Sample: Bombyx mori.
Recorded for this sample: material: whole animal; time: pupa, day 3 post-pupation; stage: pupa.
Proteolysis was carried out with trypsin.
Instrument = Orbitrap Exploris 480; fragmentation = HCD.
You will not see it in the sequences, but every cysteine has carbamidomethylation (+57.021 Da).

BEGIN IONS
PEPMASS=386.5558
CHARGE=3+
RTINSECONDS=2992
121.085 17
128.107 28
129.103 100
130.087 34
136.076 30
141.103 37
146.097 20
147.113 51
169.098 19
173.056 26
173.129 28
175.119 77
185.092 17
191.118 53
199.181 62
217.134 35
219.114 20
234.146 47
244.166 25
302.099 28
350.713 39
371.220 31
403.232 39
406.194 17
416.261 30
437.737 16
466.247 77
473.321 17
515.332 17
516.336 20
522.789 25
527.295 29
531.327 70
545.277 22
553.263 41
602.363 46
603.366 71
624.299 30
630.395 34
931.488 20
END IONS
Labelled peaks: 175.12 is y1, 403.23 is y3, 531.33 is y4, 630.40 is y5, 437.74 is y7 2+, 931.49 is y8, 466.25 is y8 2+, 522.79 is y9 2+, 371.22 is y6-H2O 2+, 199.18 is a2, 302.10 is int. GDE
First choice: LLGDEVKVER - 99%
Calculated monoisotopic mass: 1156.6452 Da | Error: +0.3 ppm | Share of listed intensity explained: 33% | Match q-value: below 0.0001 | Protein's organism: Bombyx mori | Precursor neutral mass: 1156.646 Da | Residues whose order the peaks leave open: D4-E5, V8-E9